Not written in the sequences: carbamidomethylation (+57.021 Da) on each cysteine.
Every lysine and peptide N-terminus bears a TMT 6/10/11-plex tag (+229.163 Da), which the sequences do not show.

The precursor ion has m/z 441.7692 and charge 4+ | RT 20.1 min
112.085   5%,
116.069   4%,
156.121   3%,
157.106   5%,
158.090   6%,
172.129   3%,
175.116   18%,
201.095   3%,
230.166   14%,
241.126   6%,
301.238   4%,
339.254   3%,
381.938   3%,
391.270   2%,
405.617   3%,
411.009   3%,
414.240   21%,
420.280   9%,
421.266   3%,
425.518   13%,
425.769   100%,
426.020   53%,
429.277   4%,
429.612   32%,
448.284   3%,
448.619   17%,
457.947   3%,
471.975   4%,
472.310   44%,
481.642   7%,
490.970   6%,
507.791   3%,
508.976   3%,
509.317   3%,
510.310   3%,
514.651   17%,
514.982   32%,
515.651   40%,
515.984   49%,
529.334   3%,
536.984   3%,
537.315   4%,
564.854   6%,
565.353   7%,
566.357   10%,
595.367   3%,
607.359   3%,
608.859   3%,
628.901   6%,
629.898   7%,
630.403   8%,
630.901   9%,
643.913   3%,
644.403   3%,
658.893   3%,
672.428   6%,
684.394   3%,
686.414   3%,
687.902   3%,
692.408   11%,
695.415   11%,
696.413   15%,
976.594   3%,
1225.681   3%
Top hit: VKKGADGVM(+15.99)R
Posterior probability: 90%
Other contenders: -
Molecular formula: C68[13C]12H141N18[15N]3O20S
Calculated monoisotopic mass: 1763.0696 Da
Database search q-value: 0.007
Organism: Mus musculus
Order not shown by the fragments: V1-A5
Interpreted peaks:
112.09	Imm-R-NH3
157.11	y1-H2O
158.09	y1-NH3
175.12	y1
230.17	tag ion
301.24	a1
391.27	b5³⁺
414.24	y4-CH4SO
425.77	precursor-CH4SO⁴⁺
426.02	precursor-CH4SO⁴⁺+i
429.61	b6³⁺
448.62	b7³⁺
481.64	b8³⁺
643.91	b6²⁺
672.43	b7²⁺

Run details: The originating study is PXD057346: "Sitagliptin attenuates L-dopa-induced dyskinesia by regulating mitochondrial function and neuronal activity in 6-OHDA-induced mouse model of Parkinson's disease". This one is from Mus musculus. enzyme=trypsin. Fragmentation was carried out by HCD, with Orbitrap Exploris 240 as the instrument.